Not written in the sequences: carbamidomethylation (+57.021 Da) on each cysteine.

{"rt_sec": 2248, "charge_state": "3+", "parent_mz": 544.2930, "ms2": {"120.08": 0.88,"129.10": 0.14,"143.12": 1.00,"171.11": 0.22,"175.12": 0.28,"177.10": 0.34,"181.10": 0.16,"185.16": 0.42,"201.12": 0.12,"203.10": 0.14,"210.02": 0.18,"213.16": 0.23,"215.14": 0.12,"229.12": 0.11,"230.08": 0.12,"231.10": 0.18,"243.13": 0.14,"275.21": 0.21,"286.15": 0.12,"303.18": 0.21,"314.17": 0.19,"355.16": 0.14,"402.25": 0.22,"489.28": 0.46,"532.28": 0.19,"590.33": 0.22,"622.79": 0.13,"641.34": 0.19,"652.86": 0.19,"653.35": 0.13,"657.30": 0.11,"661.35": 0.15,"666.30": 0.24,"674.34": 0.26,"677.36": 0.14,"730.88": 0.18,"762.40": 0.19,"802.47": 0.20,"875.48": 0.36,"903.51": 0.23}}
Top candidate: GIINDSQTGELLDKK (0.90)
Chemical formula: C69H119N19O26 | Theoretical neutral mass: 1629.8574 Da | Mass error: -0.1 ppm | Intensity explained: 26% | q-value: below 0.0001 | Measured neutral mass: 1629.857 Da
Peak identities:
275.21 → y2
802.47 → y7
903.51 → y8
674.34 → y12++
730.88 → y13++
171.11 → b2
129.10 → y1-H2O
143.12 → a2

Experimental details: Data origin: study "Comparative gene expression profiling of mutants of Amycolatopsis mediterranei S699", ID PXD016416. Derived from Amycolatopsis mediterranei S699. Conditions of this sample: material: cells. The peptides result from digestion with trypsin. Tandem mass spectra were obtained on Q Exactive.